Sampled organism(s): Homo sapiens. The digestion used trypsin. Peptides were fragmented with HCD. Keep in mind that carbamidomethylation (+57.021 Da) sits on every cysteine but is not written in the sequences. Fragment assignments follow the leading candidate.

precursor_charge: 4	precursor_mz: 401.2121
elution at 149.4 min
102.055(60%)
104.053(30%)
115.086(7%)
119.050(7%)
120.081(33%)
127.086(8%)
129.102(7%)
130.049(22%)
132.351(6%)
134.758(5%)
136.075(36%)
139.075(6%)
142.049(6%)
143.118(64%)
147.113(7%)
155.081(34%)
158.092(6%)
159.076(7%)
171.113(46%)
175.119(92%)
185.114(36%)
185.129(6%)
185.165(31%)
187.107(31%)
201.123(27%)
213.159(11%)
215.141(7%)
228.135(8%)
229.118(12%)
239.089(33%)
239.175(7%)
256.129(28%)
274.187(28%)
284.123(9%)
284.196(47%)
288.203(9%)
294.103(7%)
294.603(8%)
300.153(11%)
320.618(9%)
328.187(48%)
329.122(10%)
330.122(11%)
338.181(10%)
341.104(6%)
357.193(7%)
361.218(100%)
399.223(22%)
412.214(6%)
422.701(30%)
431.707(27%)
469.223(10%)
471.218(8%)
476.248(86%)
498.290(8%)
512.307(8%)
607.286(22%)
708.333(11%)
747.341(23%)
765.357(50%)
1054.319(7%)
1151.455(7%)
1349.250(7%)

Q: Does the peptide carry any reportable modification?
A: The answer is no.

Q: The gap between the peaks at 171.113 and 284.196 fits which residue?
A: Observed difference: 113.083. Matching residue: leucine or isoleucine (L/I). Residue mass: 113.084.

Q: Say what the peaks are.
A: 175.119: y(1); 274.187: y(2); 361.218: y(3); 476.248: y(4); 607.286: y(5); 708.333: y(6); 765.357: y(7); 431.707: y(8)²⁺; 171.113: b(2); 284.196: b(3); 498.290: b(5); 158.092: y(1)-NH3; 747.341: y(7)-H2O; 422.701: y(8)-H2O²⁺; 143.118: a(2); 127.086: int(PG-CO); 155.081: int(PG); 159.076: int(GT); 185.165: int(VL-CO); 187.107: int(SV); 201.123: int(DL-CO); 213.159: int(VL); 229.118: int(DL); 256.129: int(PGT); 284.123: int(EPG); 328.187: int(LVD); 102.055: imm. E; 104.053: imm. M

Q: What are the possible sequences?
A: AVLVDLEPGTMDSVR
Reliability: 0.99

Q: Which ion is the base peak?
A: The annotation at m/z 361.218 is y(3), which stands for the last 3 residues (SVR), charge 1+.

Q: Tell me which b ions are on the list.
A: b2, b3 and b5.